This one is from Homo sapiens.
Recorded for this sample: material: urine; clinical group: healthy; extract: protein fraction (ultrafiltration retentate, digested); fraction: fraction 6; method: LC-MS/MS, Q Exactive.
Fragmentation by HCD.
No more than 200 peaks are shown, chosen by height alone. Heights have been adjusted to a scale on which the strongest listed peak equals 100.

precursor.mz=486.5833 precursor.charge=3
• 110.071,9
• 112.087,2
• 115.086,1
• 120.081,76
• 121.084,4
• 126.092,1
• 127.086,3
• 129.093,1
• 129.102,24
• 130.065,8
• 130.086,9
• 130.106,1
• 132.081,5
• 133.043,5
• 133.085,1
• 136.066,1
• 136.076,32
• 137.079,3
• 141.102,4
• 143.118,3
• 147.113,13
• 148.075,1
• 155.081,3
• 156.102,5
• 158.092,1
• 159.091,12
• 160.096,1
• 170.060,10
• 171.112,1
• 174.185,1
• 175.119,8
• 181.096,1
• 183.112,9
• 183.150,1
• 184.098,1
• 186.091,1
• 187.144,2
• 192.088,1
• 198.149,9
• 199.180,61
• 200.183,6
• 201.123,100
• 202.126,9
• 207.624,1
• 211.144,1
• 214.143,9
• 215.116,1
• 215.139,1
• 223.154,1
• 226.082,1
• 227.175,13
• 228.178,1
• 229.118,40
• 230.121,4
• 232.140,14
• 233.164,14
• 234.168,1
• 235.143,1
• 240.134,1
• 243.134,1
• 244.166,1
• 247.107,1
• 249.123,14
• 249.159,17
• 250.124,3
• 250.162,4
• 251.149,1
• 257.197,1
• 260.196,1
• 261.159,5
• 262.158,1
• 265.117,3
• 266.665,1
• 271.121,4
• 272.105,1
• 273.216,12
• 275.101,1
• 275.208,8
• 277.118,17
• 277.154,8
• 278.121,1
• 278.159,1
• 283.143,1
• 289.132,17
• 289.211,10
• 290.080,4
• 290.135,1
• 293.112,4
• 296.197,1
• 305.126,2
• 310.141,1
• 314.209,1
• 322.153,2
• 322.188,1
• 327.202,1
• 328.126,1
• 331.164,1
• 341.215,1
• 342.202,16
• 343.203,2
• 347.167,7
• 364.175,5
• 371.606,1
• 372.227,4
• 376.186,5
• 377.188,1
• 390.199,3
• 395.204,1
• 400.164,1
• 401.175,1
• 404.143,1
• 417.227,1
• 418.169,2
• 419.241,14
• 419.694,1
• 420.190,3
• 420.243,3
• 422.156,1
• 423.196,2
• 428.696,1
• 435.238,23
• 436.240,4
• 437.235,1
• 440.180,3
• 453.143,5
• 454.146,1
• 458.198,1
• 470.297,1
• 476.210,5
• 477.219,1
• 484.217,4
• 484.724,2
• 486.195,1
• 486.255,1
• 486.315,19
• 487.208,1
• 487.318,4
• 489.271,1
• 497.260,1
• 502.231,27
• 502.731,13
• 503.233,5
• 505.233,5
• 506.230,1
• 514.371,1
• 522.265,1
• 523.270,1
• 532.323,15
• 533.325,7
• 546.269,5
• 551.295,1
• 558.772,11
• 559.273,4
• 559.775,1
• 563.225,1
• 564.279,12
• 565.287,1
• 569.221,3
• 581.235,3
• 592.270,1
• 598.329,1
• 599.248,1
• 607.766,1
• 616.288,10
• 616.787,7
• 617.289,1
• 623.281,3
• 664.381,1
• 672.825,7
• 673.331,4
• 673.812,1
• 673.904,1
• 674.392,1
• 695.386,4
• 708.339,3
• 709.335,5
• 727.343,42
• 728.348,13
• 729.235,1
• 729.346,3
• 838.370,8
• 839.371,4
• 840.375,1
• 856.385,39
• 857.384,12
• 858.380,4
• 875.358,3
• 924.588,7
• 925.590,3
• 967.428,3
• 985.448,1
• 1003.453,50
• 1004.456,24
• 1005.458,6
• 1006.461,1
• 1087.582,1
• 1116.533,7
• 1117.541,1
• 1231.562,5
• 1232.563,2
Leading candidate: ILDIFEYEC(cam)KK (0.99)
Formula: C67H104N14O20S | Calculated monoisotopic mass: 1456.7272 Da | Mass error: +0.6 ppm | Matched intensity: 72% | Cleavages seen: 10 of 10 | Protein: Adhesion G protein-coupled receptor F5 (ADGRF5, Q8IZF2) | Order taken from the database: none
Peaks accounted for:
ion	m/z
y1 +K	147.113
y2 +K	275.208
y3 +C(cam)	435.238
y4 +E	564.279
y5 +Y	727.343
y5++	364.175
y6 +E	856.385
y6++	428.696
y7 +F	1003.453
y7++	502.231
y8 +I	1116.533
y8++	558.772
y9 +D	1231.562
y9++	616.288
y10++ +L	672.825
b2 +IL	227.175
b3 +D	342.202
y1-H2O	129.102
y1-NH3	130.086
y2-H2O	257.197
y3-H2O	417.227
y4-H2O	546.269
y5-H2O	709.335
y6-H2O	838.370
y6-H2O++	419.694
y7-H2O	985.448
a2	199.180
a3	314.209
int(LD-CO)	201.123
int(LD)	229.118
int(IF-CO)	233.164
int(FE-CO)	249.123
int(IF)	261.159
int(EY-CO)	265.117
int(EY-H2O)	275.101
int(FE)	277.118
int(C(cam)K)	289.132
int(EC(cam))	290.080
int(EY)	293.112
int(DIF)	376.186
int(IFE)	390.199
int(EYE-H2O)	404.143
int(EYE)	422.156
int(FEY)	440.180
int(YEC(cam))	453.143
int(LDIF)	489.271
int(FEYE)	569.221
int(YEC(cam)K)	581.235
immonium F	120.081
immonium C(cam)	133.043
immonium Y	136.076
immonium F isotope	121.084
y1-H2O isotope	130.106
immonium Y isotope	137.079
a2 isotope	200.183
int(LD-CO) isotope	202.126
b2 isotope	228.178
int(LD) isotope	230.121
int(IF-CO) isotope	234.168
int(FE-CO) isotope	250.124
int(FE) isotope	278.121
int(C(cam)K) isotope	290.135
b3 isotope	343.203
int(DIF) isotope	377.188
y3 isotope	436.240
int(YEC(cam)) isotope	454.146
y7++ isotope	502.731
y7++ 2nd isotope	503.233
y8++ isotope	559.273
y8++ 2nd isotope	559.775
y4 isotope	565.287
y9++ isotope	616.787
y9++ 2nd isotope	617.289
y10++ isotope	673.331
y5 isotope	728.348
y5 2nd isotope	729.346
y6-H2O isotope	839.371
y6-H2O 2nd isotope	840.375
y6 isotope	857.384
y6 2nd isotope	858.380
y7 isotope	1004.456
y7 2nd isotope	1005.458
y7 3rd isotope	1006.461
y8 isotope	1117.541
y9 isotope	1232.563